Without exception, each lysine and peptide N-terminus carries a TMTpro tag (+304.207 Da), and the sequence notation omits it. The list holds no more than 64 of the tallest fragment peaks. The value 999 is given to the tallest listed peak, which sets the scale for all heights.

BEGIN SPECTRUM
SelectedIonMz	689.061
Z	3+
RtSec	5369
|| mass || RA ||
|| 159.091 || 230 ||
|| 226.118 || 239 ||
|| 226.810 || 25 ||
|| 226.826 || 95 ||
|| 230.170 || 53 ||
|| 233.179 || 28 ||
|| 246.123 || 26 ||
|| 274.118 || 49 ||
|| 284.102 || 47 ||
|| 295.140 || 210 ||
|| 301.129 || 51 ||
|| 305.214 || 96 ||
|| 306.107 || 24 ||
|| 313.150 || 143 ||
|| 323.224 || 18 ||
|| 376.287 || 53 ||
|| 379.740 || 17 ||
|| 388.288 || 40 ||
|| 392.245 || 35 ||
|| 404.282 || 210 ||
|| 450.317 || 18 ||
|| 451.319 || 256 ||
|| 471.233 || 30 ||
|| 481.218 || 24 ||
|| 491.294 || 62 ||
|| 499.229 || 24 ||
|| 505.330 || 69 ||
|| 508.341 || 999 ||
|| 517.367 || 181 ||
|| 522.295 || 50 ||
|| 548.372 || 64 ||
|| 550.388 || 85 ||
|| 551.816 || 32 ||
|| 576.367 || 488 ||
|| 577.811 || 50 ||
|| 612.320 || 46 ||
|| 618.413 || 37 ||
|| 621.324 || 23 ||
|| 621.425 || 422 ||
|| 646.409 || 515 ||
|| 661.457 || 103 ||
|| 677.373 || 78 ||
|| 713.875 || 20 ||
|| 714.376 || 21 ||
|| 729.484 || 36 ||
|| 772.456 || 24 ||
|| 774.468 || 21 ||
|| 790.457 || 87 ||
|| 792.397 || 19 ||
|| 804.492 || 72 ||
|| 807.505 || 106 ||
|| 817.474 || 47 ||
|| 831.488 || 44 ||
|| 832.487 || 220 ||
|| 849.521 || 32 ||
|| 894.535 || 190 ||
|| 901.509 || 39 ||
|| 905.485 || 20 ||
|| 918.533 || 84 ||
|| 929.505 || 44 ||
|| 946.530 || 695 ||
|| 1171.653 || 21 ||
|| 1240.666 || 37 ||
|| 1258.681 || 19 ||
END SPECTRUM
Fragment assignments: 451.32 = y1; 508.34 = y2; 621.43 = y3; 807.51 = y4; 894.54 = y5; 404.28 = b1; 517.37 = b2; 646.41 = b3; 832.49 = b4; 946.53 = b5; 1258.68 = b8; 551.82 = y7-NH3++; 929.51 = b5-NH3; 1240.67 = b8-H2O; 376.29 = a1; 618.41 = a3; 804.49 = a4; 918.53 = a5; 226.12 = int(PQ); 246.12 = int(SW-CO); 274.12 = int(SW); 295.14 = int(PQS-H2O); 301.13 = int(WN); 313.15 = int(PQS); 499.23 = int(PQSW); 159.09 = imm(W); 305.21 = tag ion
Proposed sequence: VLEWNPQSWLGK, 99%
PTMs: only the fixed ones; Formula: C85[13C]14H151N19[15N]4O24; Monoisotopic mass: 2064.1653 Da; Explained intensity: 72%; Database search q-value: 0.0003; From protein: Riboflavin synthase (ribB, Q6MIV7); Order not shown by the fragments: P6-Q7

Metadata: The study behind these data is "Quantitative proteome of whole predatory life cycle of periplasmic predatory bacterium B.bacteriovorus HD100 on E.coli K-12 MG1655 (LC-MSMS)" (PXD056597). Biological source: Bdellovibrio bacteriovorus HD100. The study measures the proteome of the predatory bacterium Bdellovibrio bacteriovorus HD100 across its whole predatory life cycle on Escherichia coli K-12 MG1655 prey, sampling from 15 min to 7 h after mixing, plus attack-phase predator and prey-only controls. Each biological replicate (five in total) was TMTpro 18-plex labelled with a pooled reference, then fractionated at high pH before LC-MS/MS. Sample conditions: strain: HD100 and K-12 MG1655; material: cell pellet; genotype: wild type; medium: Ca/HEPES buffer. Cleavage enzyme: trypsin. The instrument in this experiment was Orbitrap Fusion Lumos.